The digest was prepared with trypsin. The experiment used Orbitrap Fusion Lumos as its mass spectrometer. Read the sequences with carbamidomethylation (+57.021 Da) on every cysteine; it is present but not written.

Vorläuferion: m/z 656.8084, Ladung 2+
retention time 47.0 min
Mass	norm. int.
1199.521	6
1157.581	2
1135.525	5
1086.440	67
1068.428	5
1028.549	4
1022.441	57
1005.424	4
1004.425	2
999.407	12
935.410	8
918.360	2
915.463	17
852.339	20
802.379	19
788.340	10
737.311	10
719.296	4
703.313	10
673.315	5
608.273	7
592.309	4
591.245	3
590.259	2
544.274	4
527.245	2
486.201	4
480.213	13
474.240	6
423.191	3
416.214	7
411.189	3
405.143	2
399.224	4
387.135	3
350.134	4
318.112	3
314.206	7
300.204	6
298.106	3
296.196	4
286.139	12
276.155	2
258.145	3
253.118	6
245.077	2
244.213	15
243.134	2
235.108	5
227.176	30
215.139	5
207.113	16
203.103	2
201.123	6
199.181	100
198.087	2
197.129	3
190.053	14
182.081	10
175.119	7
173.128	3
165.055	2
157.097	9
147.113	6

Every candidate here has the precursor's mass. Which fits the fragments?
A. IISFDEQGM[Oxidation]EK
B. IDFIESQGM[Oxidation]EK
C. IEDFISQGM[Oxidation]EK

The answer is A, IISFDEQGM[Oxidation]EK.

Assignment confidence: 0.99
Peak identities: y1+ = 147.11 | int(IS-CO) = 173.13 | a2+ = 199.18 | int(IS) = 201.12 | int(SF-CO) = 207.11 | b2+ = 227.18 | int(SF) = 235.11 | int(DE) = 245.08 | y2-H2O+ = 258.15 | y2+ = 276.16 | b3-H2O+ = 296.20 | b3+ = 314.21 | int(SFD) = 350.13 | y4-CH4SO+ = 416.21 | y3+ = 423.19 | y4+ = 480.21 | y5-CH4SO+ = 544.27 | y5-H2O+ = 590.26 | y5-NH3+ = 591.25 | y5+ = 608.27 | y6-CH4SO+ = 673.32 | y6-H2O+ = 719.30 | y6+ = 737.31 | y7-CH4SO+ = 788.34 | y7+ = 852.34 | y8-CH4SO+ = 935.41 | y8+ = 999.41 | y9-CH4SO+ = 1022.44 | y9-H2O+ = 1068.43 | y9+ = 1086.44 | y10-CH4SO+ = 1135.53 | y10+ = 1199.52
Looks chimeric with: GVEIIVNDQGNR, charge 2, m/z 657.34; its peaks: b2+ = 157.10 | y1+ = 175.12 | b3+ = 286.14 | b4+ = 399.22 | y4+ = 474.24 | y6+ = 703.31 | y7+ = 802.38 | y8+ = 915.46 | y9+ = 1028.55